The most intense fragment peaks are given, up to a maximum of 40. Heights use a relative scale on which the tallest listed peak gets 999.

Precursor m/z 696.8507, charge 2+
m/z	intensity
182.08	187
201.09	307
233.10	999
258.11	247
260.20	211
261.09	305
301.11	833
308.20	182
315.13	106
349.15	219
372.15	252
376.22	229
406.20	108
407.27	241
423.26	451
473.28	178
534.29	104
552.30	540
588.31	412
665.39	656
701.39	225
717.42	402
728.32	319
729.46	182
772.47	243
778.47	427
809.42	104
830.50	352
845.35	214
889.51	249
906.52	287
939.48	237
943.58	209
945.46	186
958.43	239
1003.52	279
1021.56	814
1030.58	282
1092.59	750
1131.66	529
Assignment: [+43.0058]-GAEADQIIEYLK
Est. probability: 99%
Mods: carbamylation on the N-terminus; Chemical formula: C61H97N15O22; Monoisotopic mass: 1391.6933 Da; Mass error: -4.6 ppm; Share of listed intensity explained: 48%; Protein match: Aminoacyl tRNA synthase complex-interacting multifunctional protein 1 (AIMP1, Q12904); Position in protein: 15-26
Identified fragments:
mz,ion
260.20,y2
423.26,y3
552.30,y4
665.39,y5
778.47,y6
906.52,y7
1021.56,y8
1092.59,y9
301.11,b3
372.15,b4
728.32,b7
534.29,y4-H2O
889.51,y7-NH3
201.09,int AE
315.13,int ADQ
406.20,int IEY

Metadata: The biological source of the sample is Homo sapiens. Conditions of this sample: material: cell lysate tryptic digest; method: 1D RP UHPLC-MS/MS, 480 min gradient. Protein digestion was performed with trypsin. Fragmentation by HCD.